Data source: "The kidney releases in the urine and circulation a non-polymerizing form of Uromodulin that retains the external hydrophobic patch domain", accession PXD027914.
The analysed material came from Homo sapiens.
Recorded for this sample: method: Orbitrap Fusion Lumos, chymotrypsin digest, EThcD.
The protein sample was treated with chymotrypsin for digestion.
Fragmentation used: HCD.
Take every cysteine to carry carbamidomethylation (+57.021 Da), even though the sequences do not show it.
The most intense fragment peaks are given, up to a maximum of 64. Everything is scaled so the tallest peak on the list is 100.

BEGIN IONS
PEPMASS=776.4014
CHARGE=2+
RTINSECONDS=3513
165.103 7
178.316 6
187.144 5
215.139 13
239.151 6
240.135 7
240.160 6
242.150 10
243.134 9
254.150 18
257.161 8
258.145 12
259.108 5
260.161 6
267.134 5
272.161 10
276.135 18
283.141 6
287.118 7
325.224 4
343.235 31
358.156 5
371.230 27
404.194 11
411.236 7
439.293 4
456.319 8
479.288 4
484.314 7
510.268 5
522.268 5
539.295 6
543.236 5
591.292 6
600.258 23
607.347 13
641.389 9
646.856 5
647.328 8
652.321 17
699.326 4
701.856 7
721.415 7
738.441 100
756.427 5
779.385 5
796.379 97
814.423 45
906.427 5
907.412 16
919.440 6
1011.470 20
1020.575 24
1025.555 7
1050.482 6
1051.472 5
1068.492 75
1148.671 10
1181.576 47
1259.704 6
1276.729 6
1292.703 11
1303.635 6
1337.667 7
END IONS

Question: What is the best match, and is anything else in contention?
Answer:
1. LTGVLGSQPVGGQAHM [very strong]

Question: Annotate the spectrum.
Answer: 287.118 [y2] | 358.156 [y3] | 543.236 [y5] | 600.258 [y6] | 699.326 [y7] | 796.379 [y8] | 1011.470 [y10] | 1068.492 [y11] | 1181.576 [y12] | 591.292 [y12(2+)] | 1337.667 [y14] | 215.139 [b2] | 272.161 [b3] | 371.230 [b4] | 484.314 [b5] | 756.427 [b8] | 907.412 [y9-NH3] | 1050.482 [y11-H2O] | 1051.472 [y11-NH3] | 254.150 [b3-H2O] | 187.144 [a2] | 343.235 [a4] | 456.319 [a5] | 240.135 [internal TGV-H2O] | 258.145 [internal TGV] | 510.268 [internal PVGGQA]